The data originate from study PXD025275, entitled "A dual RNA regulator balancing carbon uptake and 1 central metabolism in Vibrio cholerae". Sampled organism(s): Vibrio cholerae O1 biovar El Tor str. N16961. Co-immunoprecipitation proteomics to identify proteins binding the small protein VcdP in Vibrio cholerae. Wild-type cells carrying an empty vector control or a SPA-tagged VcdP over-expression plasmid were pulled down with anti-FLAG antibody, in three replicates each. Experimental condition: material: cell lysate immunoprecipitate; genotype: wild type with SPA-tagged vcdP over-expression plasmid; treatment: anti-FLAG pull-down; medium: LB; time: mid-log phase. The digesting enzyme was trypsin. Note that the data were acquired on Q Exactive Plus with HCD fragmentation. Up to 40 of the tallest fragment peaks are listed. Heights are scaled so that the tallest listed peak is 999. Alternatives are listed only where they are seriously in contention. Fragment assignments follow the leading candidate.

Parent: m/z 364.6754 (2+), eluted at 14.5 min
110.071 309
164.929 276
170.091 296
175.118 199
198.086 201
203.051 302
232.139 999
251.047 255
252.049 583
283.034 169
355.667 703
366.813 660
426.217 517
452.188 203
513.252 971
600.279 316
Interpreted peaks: 175.118 = y1, 232.139 = y2, 426.217 = y4, 513.252 = y5, 600.279 = y6, 198.086 = b2-H2O, 355.667 = p-H2O++, 110.071 = imm H
Match: QSSGHGR - confident
PTMs: none; Formula: C27H45N13O11; Mass error: +0.1 ppm; Share of listed intensity explained: 61%; Bond coverage: 5 of 6; Protein: Hornerin (HRNR, Q86YZ3); Taxon: Homo sapiens